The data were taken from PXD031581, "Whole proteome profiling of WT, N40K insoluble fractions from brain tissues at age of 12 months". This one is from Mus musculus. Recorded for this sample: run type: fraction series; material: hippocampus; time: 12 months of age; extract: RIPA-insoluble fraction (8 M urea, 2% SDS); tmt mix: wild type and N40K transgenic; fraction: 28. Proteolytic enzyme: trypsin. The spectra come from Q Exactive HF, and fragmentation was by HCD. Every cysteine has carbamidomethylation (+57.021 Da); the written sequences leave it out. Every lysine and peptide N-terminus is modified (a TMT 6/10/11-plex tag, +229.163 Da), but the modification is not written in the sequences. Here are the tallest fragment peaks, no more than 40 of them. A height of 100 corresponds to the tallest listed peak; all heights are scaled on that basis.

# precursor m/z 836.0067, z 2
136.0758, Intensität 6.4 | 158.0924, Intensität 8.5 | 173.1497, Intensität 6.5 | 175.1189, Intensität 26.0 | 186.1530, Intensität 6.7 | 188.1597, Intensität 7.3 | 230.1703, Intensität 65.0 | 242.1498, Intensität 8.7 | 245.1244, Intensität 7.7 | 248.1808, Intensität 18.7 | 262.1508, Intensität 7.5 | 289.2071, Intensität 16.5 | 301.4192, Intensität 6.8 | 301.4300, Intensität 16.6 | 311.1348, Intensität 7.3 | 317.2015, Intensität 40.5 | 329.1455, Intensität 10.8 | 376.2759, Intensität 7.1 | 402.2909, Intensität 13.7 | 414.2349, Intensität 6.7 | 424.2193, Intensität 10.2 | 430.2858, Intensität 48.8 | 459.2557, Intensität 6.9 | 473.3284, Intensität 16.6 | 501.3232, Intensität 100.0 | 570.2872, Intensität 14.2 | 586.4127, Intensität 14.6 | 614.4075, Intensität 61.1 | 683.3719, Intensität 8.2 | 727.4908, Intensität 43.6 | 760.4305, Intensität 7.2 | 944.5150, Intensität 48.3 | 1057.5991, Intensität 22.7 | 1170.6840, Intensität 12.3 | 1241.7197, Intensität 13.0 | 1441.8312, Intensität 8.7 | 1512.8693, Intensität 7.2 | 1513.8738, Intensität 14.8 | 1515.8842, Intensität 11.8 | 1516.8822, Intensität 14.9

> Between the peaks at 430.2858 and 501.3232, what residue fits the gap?
With a residue mass of 71.0371, alanine (A) matches the gap of 71.0374.

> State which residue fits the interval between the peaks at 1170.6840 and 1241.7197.
Gap: 71.0357 | Match: alanine (A) | Residue mass: 71.0371

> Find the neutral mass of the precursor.
The value is 1669.999 Da, the product of (m/z − 1.00728) and 2.

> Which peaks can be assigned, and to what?
- 158.09: y1-NH3
- 175.12: y1
- 230.17: cleaved tag
- 242.15: LQ internal
- 245.12: y2-NH3
- 262.15: y2
- 289.21: a1
- 317.20: b1
- 329.15: PSGS internal
- 402.29: a2
- 430.29: b2
- 473.33: a3
- 501.32: b3
- 570.29: PSGSLQ internal
- 586.41: a4
- 614.41: b4
- 727.49: b5
- 760.43: y7
- 944.52: y9
- 1057.60: y10
- 1170.68: y11
- 1241.72: y12

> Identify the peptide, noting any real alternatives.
{"SLAILPSGSLQISR": "firm"}